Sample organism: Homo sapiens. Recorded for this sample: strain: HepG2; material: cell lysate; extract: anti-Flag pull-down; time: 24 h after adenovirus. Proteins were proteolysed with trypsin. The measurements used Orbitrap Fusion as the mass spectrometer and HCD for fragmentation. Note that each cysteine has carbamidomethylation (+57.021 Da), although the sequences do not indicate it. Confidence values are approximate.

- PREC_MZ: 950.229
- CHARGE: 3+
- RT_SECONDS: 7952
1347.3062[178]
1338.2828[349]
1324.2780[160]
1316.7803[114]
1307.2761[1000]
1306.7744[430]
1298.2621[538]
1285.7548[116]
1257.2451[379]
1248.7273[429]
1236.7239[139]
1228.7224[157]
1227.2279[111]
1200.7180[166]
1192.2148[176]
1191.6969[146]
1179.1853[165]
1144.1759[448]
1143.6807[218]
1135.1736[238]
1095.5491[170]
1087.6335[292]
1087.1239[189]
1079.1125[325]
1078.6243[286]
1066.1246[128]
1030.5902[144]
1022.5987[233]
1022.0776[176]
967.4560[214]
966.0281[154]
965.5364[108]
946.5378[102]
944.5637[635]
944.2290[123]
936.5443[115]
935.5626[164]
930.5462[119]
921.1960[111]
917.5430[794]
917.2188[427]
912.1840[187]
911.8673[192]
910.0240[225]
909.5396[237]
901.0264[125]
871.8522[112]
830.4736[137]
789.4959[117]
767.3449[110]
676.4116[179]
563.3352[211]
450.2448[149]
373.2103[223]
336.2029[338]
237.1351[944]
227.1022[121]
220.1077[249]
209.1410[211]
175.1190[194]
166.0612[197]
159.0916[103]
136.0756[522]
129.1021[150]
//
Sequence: VHVNLLLLEARMQAALLYALRAITR
Confidence: 90%
Modifications: none; Chemical formula: C129H222N38O32S; Calculated mass: 2847.6633 Da; Explained intensity: 58%; Bond coverage: 9 of 24; From protein: Sestrin-2 (SESN2, P58004); Residues: 453-477; Species: Homo sapiens; Order not fixed by the main ion series: V1-H2, L8-E9, A10-A15, L16-T24
Peak labels: [(136.0756, "Y immonium"), (175.1190, "y1"), (209.1410, "a2"), (237.1351, "b2"), (336.2029, "b3"), (450.2448, "b4"), (563.3352, "b5"), (676.4116, "b6"), (789.4959, "b7"), (830.4736, "b15²⁺"), (901.0264, "y16-NH3²⁺"), (909.5396, "y16²⁺"), (944.2290, "parent-H2O³⁺"), (944.5637, "parent-NH3³⁺"), (946.5378, "y8-NH3"), (965.5364, "y17-NH3²⁺"), (1022.0776, "y18-NH3²⁺"), (1030.5902, "y18²⁺"), (1078.6243, "y19-NH3²⁺"), (1087.1239, "y19²⁺"), (1087.6335, "y19²⁺ isotope"), (1135.1736, "y20-NH3²⁺"), (1143.6807, "y20²⁺"), (1144.1759, "y20²⁺ isotope"), (1191.6969, "y21-NH3²⁺"), (1248.7273, "y22-NH3²⁺"), (1257.2451, "y22²⁺"), (1298.2621, "y23-NH3²⁺"), (1306.7744, "y23²⁺"), (1307.2761, "y23²⁺ isotope")]